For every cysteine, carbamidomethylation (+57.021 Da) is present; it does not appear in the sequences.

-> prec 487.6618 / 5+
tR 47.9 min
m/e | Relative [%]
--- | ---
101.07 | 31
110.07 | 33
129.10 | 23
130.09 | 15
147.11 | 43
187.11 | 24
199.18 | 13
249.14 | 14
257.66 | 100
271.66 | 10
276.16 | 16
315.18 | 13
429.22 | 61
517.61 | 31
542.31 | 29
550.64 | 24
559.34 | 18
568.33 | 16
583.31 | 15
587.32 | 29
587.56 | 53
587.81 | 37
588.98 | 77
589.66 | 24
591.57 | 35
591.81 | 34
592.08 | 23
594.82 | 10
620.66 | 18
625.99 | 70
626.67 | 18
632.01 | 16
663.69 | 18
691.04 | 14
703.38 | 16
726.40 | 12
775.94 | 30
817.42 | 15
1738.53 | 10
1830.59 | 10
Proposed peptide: ASRNLQDVVERVLHNAQEVEK (highly likely, 90%)
Precursor mass error: +0.1 ppm
Bonds covered: 8 of 20
Taxon: Homo sapiens
Neutral mass: 2433.273 Da
Residues whose order the peaks leave open: A1-R3, V9-V19
Ion assignments: y1 147.11 | y2 276.16 | y13 3+ 517.61 | y14 3+ 550.64 | y15 3+ 588.98 | b3 315.18 | b4 429.22 | b5 2+ 271.66 | y1-H2O 129.10 | y1-NH3 130.09 | immonium Q 101.07 | immonium H 110.07

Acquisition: Material from Homo sapiens was analysed. Digested with trypsin. Fragmentation used: HCD.